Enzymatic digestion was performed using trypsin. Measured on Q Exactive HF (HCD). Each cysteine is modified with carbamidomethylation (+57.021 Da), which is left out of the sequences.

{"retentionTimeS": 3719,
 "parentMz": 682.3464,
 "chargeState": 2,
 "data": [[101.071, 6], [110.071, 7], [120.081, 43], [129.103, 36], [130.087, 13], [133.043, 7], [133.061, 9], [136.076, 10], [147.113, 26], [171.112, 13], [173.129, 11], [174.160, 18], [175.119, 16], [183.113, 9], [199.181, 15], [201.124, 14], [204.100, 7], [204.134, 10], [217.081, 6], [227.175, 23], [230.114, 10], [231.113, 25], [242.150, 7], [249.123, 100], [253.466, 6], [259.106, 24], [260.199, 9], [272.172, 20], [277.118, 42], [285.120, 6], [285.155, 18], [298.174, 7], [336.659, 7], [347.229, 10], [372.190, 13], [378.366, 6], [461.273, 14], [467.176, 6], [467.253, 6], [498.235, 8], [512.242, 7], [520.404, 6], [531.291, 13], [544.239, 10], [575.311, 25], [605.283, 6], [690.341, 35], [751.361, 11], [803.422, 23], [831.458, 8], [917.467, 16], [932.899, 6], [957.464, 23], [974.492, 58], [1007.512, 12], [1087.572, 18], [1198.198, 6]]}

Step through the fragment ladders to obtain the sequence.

The precursor at m/z 682.3464, charge 2+, has a neutral mass of 1362.678 Da.

y ladder (C-terminus first), start = water + proton (19.018):
y1 147.113: +128.095 = K
y2 260.199: +113.086 = L/I
y3 347.229: +87.030 = S
y4 461.273: +114.044 = N
y5 575.311: +114.038 = N
y6 690.341: +115.030 = D
y7 803.422: +113.081 = L/I
y8 917.467: +114.045 = N
y9 974.492: +57.025 = G
y10 1087.572: +113.080 = L/I
Gap between the last y ion and the whole peptide (MH+): 276.11 = a gap that fits E + F (order open)

These steps get as far as <gap 276.11>LGNLDNNSLK, leaving the gaps open. Leu and Ile weigh the same, so both are written L.

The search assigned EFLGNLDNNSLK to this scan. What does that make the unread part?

276.11 Da is EF, whose residues add up to 276.111.
Peptide mass: 1362.678 Da (calculated).

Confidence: almost certain
Peak labels:
y(1): 147.113
y(2): 260.199
y(3): 347.229
y(4): 461.273
y(5): 575.311
y(6): 690.341
y(7): 803.422
y(8): 917.467
y(9): 974.492
y(10): 1087.572
b(2): 277.118
y(1)-H2O: 129.103
y(1)-NH3: 130.087
y(9)-NH3: 957.464
b(2)-H2O: 259.106
b(3)-H2O: 372.190
b(5)-NH3: 544.239
a(2): 249.123
internal-LG: 171.112
internal-SL-CO: 173.129
internal-SL-H2O: 183.113
internal-SL: 201.124
internal-LGN: 285.155
immonium F: 120.081